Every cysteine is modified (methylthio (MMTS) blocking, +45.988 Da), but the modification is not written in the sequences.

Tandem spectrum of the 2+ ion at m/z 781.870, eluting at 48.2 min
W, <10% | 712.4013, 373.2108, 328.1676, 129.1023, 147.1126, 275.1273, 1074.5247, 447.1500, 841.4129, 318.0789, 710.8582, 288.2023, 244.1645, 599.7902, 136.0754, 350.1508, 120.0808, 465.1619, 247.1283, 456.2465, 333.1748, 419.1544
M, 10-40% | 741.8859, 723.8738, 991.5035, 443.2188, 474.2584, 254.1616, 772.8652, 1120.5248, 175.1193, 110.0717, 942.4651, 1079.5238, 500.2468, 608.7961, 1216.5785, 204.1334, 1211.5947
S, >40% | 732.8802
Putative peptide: LRDDQYTLDHMR (90%)
Modified residues: none
Matched intensity: 22%
Protein match: NudC domain-containing protein 1 (NUDCD1, A0A8V0XVA3)
Taxon: Gallus gallus
Matched peaks: 110.07: imm H, 136.08: imm Y, 175.12: y(1), 443.22: y(3), 500.25: b(4), 772.87: precursor-18^2+, 1120.52: b(9)

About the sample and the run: Sample origin: Gallus gallus. Sample details: strain: specific-pathogen-free White Leghorn; material: spleen; time: 4 days post-infection. Cleavage enzyme: trypsin. Spectra from Q Exactive.